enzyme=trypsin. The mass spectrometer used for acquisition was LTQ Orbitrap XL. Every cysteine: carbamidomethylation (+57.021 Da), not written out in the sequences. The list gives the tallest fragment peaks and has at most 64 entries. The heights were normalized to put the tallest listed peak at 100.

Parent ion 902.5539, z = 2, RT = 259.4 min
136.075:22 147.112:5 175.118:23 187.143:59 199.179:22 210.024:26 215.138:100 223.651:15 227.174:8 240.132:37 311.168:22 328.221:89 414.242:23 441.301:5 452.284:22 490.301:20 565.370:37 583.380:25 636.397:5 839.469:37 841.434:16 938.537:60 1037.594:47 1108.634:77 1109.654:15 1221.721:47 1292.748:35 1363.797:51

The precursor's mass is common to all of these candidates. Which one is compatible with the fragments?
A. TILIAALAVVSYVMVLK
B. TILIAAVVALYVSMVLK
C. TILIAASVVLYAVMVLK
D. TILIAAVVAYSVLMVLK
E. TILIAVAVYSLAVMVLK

The answer is A.

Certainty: 0.99
Annotated peaks: b2 at 215.138, b3 at 328.221, y10 at 1108.634, y8 at 938.537, a2 at 187.143, y13 at 1363.797, y11 at 1221.721, y9 at 1037.594, y7 at 839.469, b6-H2O at 565.370, y12 at 1292.748, b6 at 583.380, int IL-CO at 199.179, immonium Y at 136.075, y4 at 490.301, int IL at 227.174, b4 at 441.301, y1 at 147.112